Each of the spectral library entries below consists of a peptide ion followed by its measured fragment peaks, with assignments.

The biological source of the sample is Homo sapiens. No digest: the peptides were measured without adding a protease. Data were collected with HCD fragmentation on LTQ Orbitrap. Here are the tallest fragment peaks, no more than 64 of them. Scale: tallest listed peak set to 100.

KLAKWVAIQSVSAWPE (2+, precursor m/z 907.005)
- 110.071	3
- 120.080	6
- 129.102	16
- 130.064	5
- 136.075	5
- 138.054	6
- 151.097	3
- 151.104	3
- 151.118	3
- 151.125	3
- 159.091	23 [imm. W]
- 159.112	3 [int. SV-CO]
- 170.059	4
- 186.075	3
- 187.107	2 [int. SV]
- 204.085	4
- 212.102	3
- 215.138	3
- 216.097	4 [int. QS]
- 223.107	3
- 227.101	3 [y2-H2O+]
- 242.149	3 [int. IQ]
- 245.112	100 [y2+]
- 258.158	2
- 313.186	3 [int. AIQ]
- 313.222	2 [b3+]
- 327.165	3
- 337.148	3
- 342.164	20
- 355.068	3
- 359.027	3
- 408.185	3
- 414.165	5
- 431.191	9 [y3+]
- 441.315	2 [b4+]
- 598.372	3
- 627.397	2 [b5+]
- 647.382	3 [b12-H2O++]
- 647.885	3 [b12-H2O++ iso1]
- 669.408	2
- 683.403	3 [b13-NH3++]
- 726.465	4 [b6+]
- 797.500	5 [b7+]
- 822.185	3
- 832.424	2
- 844.432	2
- 889.555	4
- 910.586	8 [b8+]
- 983.582	2
- 1038.646	4 [b9+]
- 1090.506	2
- 1125.679	4 [b10+]
- 1141.639	2
- 1224.742	5 [b11+]
- 1229.589	3
- 1364.802	3 [b13-H2O+]
- 1365.804	5 [b13-H2O+ iso1]
- 1382.812	10 [b13+]
- 1384.830	2
- 1442.696	3
- 1443.699	10
- 1471.692	10
- 1568.890	11 [b14+]
- 1569.891	12 [b14+ iso1]
Posterior probability: 99%